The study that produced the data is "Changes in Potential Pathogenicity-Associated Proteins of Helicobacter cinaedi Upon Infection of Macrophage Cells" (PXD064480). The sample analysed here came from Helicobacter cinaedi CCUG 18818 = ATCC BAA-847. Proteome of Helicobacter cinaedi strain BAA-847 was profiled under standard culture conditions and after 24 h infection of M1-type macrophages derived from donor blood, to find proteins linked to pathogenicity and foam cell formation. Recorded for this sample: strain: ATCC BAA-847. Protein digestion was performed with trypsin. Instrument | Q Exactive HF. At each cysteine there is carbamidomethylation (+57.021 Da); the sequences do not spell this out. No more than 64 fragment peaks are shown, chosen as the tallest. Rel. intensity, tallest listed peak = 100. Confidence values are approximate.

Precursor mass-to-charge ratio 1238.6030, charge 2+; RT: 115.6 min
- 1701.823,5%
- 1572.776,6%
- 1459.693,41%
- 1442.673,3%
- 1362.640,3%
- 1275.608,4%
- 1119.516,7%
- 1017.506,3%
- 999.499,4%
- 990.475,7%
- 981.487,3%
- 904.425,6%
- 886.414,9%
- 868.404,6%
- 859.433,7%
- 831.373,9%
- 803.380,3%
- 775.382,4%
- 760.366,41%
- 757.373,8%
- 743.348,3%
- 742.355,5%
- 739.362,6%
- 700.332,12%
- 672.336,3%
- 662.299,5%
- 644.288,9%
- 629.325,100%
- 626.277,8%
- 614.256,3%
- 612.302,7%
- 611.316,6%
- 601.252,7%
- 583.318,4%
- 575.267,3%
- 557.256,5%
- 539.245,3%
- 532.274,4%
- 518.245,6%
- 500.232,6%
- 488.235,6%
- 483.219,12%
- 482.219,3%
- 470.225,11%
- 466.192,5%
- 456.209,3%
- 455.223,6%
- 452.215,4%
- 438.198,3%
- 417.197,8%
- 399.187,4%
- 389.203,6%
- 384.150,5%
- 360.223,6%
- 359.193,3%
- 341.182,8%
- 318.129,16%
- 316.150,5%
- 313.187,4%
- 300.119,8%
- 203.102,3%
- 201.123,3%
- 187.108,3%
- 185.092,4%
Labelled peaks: 360.22: y3; 532.27: y5; 629.33: y6; 760.37: y7; 859.43: y8; 990.48: y9; 1119.52: y10; 1275.61: y12; 1362.64: y13; 1459.69: y14; 1572.78: y15; 1701.82: y16; 203.10: b2; 318.13: b3; 417.20: b4; 518.25: b5; 575.27: b6; 662.30: b7; 775.38: b8; 904.43: b9; 1017.51: b10; 611.32: y6-H2O; 612.30: y6-NH3; 742.36: y7-H2O; 1442.67: y14-NH3; 185.09: b2-H2O; 300.12: b3-H2O; 399.19: b4-H2O; 500.23: b5-H2O; 557.26: b6-H2O; 644.29: b7-H2O; 757.37: b8-H2O; 886.41: b9-H2O; 999.50: b10-H2O; 389.20: a4; 201.12: internal VT; 316.15: internal TDV; 341.18: internal PSGV; 359.19: internal TGSI; 384.15: internal PGDN; 470.23: internal PSGVE; 483.22: internal PGDNV
Candidates, best first: {"TTDVTGSIELPSGVEMVMPGDNVK": "high"}
Mods: none | Calculated mass: 2475.1873 Da | Share of listed intensity explained: 80% | Bond coverage: 18 of 23 | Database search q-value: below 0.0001 | From protein: Elongation factor Tu (tuf, A0AAI8QHM7) | Neutral mass: 2475.191 Da